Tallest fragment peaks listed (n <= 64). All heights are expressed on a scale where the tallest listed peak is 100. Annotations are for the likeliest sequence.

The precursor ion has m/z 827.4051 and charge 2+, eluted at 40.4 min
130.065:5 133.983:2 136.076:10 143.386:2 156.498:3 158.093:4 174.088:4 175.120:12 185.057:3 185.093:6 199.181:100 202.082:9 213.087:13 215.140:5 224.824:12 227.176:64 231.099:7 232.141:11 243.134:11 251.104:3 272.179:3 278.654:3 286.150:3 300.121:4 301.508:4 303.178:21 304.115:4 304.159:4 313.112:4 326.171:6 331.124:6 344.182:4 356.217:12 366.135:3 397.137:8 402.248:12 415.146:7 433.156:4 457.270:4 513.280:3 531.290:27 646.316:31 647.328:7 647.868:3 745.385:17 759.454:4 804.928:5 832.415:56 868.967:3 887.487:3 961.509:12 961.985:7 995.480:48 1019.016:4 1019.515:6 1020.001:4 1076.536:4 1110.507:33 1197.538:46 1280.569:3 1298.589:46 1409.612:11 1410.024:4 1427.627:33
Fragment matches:
- 175.120: y(1)
- 232.141: y(2)
- 303.178: y(3)
- 402.248: y(4)
- 531.290: y(5)
- 646.316: y(6)
- 745.385: y(7)
- 832.415: y(8)
- 995.480: y(9)
- 1110.507: y(10)
- 1197.538: y(11)
- 1298.589: y(12)
- 1427.627: y(13)
- 227.176: b(2)
- 356.217: b(3)
- 457.270: b(4)
- 158.093: y(1)-NH3
- 286.150: y(3)-NH3
- 513.280: y(5)-H2O
- 1280.569: y(12)-H2O
- 1409.612: y(13)-H2O
- 199.181: a(2)
- 213.087: internal-ET-H2O
- 215.140: internal-LE-CO
- 231.099: internal-ET
- 243.134: internal-LE
- 251.104: internal-YS
- 304.115: internal-TSD
- 326.171: internal-LET-H2O
- 344.182: internal-LET
- 433.156: internal-ETSD
- 136.076: imm(Y)
Shortlist: {"LLETSDYSVDEVAGR": "99%"}
Modifications: none | Chemical formula: C70H112N18O28 | Precursor mass error: +3.8 ppm | Intensity explained: 81% | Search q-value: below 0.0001

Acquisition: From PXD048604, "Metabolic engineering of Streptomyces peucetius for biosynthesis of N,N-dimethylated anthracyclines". In terms of species, the sample is from Streptomyces peucetius subsp. caesius. The sample was digested using trypsin. Fragmentation was carried out by HCD, with Q Exactive HF as the instrument.